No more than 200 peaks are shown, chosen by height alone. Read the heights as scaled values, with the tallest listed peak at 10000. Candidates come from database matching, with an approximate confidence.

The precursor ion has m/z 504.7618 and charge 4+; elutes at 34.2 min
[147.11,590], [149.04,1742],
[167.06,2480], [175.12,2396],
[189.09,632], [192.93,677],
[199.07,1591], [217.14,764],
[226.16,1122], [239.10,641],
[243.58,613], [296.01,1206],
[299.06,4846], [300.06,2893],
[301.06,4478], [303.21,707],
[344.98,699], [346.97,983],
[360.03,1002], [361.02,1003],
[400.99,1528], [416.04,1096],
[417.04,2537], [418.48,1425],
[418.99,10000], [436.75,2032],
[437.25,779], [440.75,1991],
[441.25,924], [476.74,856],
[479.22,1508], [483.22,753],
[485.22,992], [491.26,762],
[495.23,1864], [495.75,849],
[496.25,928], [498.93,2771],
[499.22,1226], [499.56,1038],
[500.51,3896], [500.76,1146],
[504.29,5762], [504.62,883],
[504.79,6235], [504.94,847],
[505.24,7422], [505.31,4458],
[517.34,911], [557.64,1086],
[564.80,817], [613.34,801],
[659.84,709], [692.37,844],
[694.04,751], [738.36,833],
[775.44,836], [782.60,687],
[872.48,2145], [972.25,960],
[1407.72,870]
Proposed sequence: ESEPKQSTEKPEETLKR
Posterior probability: 90%
Modified residues: none
Mass error: +0.5 ppm
Share of listed intensity explained: 18%
Cleavages seen: 6 of 16
Species: Homo sapiens
Precursor neutral mass: 2015.018 Da
Assigned peaks:
175.12,y1
303.21,y2
517.34,y4
775.44,y6
872.48,y7
436.75,y7++
557.64,y14+++
418.48,y14++++
199.07,b2-H2O
189.09,a2
500.51,p-NH3++++
437.25,y7++ isotope
500.76,p-NH3++++ isotope

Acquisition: The study's record names Homo sapiens and Mus musculus. The protease here was trypsin. Acquisition instrument: Q Exactive.